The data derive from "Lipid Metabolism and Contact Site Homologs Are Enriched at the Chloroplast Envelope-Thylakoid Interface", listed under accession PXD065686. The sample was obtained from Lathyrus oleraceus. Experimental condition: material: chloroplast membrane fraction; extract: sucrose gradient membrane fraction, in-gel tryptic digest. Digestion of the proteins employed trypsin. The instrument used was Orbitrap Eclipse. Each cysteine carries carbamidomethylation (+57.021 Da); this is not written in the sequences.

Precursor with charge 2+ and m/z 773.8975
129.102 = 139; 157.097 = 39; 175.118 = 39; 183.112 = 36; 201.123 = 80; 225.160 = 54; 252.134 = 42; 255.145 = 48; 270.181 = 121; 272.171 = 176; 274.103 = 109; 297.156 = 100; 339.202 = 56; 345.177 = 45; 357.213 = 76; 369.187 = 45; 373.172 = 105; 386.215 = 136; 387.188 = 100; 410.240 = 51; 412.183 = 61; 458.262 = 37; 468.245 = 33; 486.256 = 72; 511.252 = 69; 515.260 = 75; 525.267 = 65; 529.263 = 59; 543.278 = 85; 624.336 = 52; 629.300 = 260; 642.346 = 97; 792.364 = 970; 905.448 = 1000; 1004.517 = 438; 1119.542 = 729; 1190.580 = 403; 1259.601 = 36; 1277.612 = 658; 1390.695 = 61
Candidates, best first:
#1 GVISADVIYNENPR | 0.99
Mods: none; Molecular formula: C67H107N19O23; Explained intensity: 92%; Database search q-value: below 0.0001; Organism: Pisum sativum; Neutral mass: 1545.780 Da; Order taken from the database: G1-V2
Fragment assignments: 175.118 [y1] | 272.171 [y2] | 386.215 [y3] | 515.260 [y4] | 629.300 [y5] | 792.364 [y6] | 905.448 [y7] | 1004.517 [y8] | 1119.542 [y9] | 1190.580 [y10] | 1277.612 [y11] | 1390.695 [y12] | 157.097 [b2] | 270.181 [b3] | 357.213 [b4] | 543.278 [b6] | 642.346 [b7] | 255.145 [y2-NH3] | 369.187 [y3-NH3] | 1259.601 [y11-H2O] | 339.202 [b4-H2O] | 410.240 [b5-H2O] | 525.267 [b6-H2O] | 624.336 [b7-H2O] | 129.102 [a2] | 183.112 [internal IS-H2O] | 201.123 [internal IS] | 274.103 [internal SAD] | 373.172 [internal SADV] | 387.188 [internal ISAD]